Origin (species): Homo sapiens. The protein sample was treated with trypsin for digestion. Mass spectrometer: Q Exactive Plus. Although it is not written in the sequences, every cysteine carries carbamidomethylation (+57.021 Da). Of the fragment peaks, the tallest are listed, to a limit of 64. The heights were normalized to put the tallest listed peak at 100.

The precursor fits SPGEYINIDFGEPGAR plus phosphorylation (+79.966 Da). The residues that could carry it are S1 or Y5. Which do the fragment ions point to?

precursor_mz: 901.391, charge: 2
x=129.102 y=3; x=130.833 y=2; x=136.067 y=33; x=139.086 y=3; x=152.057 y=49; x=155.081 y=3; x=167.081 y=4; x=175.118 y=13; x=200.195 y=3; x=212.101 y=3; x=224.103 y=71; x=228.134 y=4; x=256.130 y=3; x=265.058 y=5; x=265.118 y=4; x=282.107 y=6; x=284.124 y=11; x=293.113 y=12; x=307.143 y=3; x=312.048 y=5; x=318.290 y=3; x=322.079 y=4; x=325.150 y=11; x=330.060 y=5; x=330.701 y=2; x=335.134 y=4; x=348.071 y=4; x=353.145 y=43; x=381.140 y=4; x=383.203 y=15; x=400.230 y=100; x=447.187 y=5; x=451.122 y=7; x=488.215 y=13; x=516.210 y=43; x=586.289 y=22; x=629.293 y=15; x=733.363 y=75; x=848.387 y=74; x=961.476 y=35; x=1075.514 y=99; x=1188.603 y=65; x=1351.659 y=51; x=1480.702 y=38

b4 at 451.122, y12 at 1351.659 and y13 at 1480.702: consistent with S1, not with Y5. S1 bears the modification, and the peptide is S[Phospho]PGEYINIDFGEPGAR.

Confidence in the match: 0.99
Peak assignments:
- 155.08: PG internal
- 167.08: b2-98
- 175.12: y1
- 224.10: b3-98
- 228.13: IN internal
- 265.06: b2
- 265.12: EY-28 internal
- 284.12: PGE internal
- 293.11: EY internal
- 322.08: b3
- 353.15: b4-98
- 383.20: y4-17
- 400.23: y4
- 447.19: PGEY internal
- 451.12: b4
- 516.21: b5-98
- 586.29: y6
- 629.29: b6-98
- 733.36: y7
- 848.39: y8
- 961.48: y9
- 1075.51: y10
- 1188.60: y11
- 1351.66: y12
- 1480.70: y13